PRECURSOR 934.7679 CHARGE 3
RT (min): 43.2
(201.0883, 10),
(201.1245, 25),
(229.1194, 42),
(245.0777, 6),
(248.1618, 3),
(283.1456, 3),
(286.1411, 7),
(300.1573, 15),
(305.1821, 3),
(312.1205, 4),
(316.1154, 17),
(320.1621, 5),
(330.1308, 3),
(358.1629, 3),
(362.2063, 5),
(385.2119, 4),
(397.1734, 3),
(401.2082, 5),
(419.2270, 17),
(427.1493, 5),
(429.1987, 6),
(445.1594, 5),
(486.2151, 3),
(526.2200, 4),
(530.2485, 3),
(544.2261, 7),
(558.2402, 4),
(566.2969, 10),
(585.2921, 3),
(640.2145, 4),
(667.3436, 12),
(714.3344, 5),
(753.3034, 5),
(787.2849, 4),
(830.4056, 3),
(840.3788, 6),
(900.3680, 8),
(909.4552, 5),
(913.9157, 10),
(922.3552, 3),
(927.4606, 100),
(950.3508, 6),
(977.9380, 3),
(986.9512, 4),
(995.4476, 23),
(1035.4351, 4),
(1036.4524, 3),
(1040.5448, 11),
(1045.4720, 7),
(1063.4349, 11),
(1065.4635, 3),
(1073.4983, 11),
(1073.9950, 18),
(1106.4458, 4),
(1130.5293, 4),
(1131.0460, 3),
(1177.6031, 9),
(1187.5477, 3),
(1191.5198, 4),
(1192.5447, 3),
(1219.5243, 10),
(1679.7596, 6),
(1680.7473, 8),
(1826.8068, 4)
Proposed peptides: {"VEAEDLGIYFC[Trioxidation]SQTTHVPPTFGGGTK": "unlikely, 30%", "something else": "likely, 70%"}
Ions assigned:
(201.0883, 10) = ?,
(201.1245, 25) = a2,
(229.1194, 42) = b2,
(245.0777, 6) = ?,
(248.1618, 3) = y2,
(283.1456, 3) = ?,
(286.1411, 7) = internal DLG,
(300.1573, 15) = b3,
(305.1821, 3) = y3,
(312.1205, 4) = internal EAE-H2O,
(316.1154, 17) = internal AED,
(320.1621, 5) = ?,
(330.1308, 3) = internal EAE,
(358.1629, 3) = internal EDL,
(362.2063, 5) = y4,
(385.2119, 4) = ?,
(397.1734, 3) = ?,
(401.2082, 5) = ?,
(419.2270, 17) = y5,
(427.1493, 5) = ?,
(429.1987, 6) = b4,
(445.1594, 5) = internal EAED,
(486.2151, 3) = ?,
(526.2200, 4) = b5-H2O,
(530.2485, 3) = ?,
(544.2261, 7) = b5,
(558.2402, 4) = ?,
(566.2969, 10) = y6,
(585.2921, 3) = ?,
(640.2145, 4) = ?,
(667.3436, 12) = y7,
(714.3344, 5) = b7,
(753.3034, 5) = ?,
(787.2849, 4) = ?,
(830.4056, 3) = ?,
(840.3788, 6) = ?,
(900.3680, 8) = ?,
(909.4552, 5) = ?,
(913.9157, 10) = ?,
(922.3552, 3) = ?,
(927.4606, 100) = ?,
(950.3508, 6) = ?,
(977.9380, 3) = ?,
(986.9512, 4) = ?,
(995.4476, 23) = ?,
(1035.4351, 4) = ?,
(1036.4524, 3) = ?,
(1040.5448, 11) = ?,
(1045.4720, 7) = ?,
(1063.4349, 11) = ?,
(1065.4635, 3) = ?,
(1073.4983, 11) = y20^2,
(1073.9950, 18) = y20^2 isotope,
(1106.4458, 4) = ?,
(1130.5293, 4) = ?,
(1131.0460, 3) = ?,
(1177.6031, 9) = ?,
(1187.5477, 3) = y22^2,
(1191.5198, 4) = ?,
(1192.5447, 3) = b21^2,
(1219.5243, 10) = ?,
(1679.7596, 6) = ?,
(1680.7473, 8) = ?,
(1826.8068, 4) = ?

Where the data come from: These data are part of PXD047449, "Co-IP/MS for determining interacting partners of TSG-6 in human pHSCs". The sample was sourced from Homo sapiens. Experimental condition: material: primary hepatic stellate cells; treatment: recombinant His-tagged TSG-6; time: 2 h; extract: anti-His tag co-immunoprecipitation. Cleaved with trypsin. Data were collected with HCD fragmentation on Orbitrap Fusion.